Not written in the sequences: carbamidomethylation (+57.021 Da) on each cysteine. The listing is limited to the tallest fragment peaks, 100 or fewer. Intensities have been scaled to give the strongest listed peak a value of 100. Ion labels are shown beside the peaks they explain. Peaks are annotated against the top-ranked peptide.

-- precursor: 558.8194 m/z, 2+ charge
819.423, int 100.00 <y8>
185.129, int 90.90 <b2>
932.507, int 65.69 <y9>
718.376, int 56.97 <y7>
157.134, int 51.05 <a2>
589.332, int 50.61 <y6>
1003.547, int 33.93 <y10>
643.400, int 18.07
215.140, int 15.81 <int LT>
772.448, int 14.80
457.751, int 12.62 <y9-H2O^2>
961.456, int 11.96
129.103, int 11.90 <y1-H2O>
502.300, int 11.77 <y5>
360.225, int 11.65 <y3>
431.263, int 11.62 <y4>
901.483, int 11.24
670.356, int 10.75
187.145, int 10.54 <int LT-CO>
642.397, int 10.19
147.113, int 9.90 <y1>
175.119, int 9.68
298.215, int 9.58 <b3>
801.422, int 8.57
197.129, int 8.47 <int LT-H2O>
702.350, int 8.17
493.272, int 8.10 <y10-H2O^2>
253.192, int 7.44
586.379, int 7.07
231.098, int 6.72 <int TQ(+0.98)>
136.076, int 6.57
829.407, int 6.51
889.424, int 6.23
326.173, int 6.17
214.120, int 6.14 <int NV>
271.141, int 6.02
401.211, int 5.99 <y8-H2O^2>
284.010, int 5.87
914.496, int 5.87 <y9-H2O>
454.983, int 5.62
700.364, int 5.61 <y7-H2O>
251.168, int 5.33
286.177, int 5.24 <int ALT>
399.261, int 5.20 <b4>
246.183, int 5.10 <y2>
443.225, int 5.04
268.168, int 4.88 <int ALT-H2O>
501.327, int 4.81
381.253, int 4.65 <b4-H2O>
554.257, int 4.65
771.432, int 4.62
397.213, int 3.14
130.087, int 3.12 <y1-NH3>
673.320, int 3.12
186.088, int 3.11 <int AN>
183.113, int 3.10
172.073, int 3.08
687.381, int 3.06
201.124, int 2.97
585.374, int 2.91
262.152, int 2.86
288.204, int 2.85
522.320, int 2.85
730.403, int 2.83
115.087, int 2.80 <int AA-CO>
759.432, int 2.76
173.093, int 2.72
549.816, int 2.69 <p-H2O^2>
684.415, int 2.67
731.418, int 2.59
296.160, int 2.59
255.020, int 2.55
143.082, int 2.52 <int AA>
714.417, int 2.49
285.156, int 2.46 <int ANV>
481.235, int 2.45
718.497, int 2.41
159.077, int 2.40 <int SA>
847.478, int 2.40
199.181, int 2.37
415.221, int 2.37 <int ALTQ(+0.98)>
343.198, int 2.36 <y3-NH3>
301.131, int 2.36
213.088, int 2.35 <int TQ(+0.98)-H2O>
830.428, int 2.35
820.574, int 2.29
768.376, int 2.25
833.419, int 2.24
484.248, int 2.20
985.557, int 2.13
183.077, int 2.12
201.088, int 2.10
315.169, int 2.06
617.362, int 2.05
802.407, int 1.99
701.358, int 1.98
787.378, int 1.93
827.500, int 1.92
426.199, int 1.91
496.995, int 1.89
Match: IALTQ(+0.98)SAANVK
Probability: 0.99
Modifications: deamidation on Q5; Molecular formula: C48H85N13O17; Mass error: +5.0 ppm; Share of listed intensity explained: 70%; Protein match: Homer protein homolog 2 (HOMER2, Q9NSB8); Species: Homo sapiens; Order not fixed by the main ion series: none

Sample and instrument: Origin (species): Homo sapiens. Peptides were produced with trypsin as the protease. Fragmentation type: HCD.